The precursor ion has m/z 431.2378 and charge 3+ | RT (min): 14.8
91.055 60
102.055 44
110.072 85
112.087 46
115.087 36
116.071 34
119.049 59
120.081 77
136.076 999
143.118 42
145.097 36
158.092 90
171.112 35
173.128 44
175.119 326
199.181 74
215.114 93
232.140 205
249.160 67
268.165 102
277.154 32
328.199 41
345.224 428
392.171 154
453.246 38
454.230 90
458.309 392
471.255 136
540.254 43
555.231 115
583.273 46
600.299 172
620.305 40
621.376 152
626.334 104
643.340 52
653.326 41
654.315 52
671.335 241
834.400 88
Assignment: QK[Dimethyl]ADEAYLIGR
Certainty: 90%
Alternatives: none found
Mods: dimethylation on K2
Matched intensity: 81%
Observed mass: 1290.692 Da
Order not shown by the fragments: Q1-D4
Peaks accounted for: 136.08 -> imm Y | 345.22 -> y3 | 458.31 -> y4 | 175.12 -> y1 | 671.34 -> b6 | 232.14 -> y2 | 600.30 -> b5 | 621.38 -> y5 | 471.26 -> b4 | 268.17 -> b2-NH3 | 215.11 -> y2-NH3 | 158.09 -> y1-NH3 | 454.23 -> b4-NH3 | 834.40 -> b7 | 249.16 -> int. YL-CO | 643.34 -> a6 | 654.32 -> b6-NH3 | 583.27 -> b5-NH3 | 112.09 -> imm R-NH3 | 102.06 -> imm E | 143.12 -> int. IG-CO | 653.33 -> b6-H2O | 328.20 -> y3-NH3 | 453.25 -> b4-H2O | 171.11 -> int. IG | 277.15 -> int. YL

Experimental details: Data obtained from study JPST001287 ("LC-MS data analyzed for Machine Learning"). The sample derives from Mus musculus. enzyme=trypsin. Analysis was carried out on Q Exactive.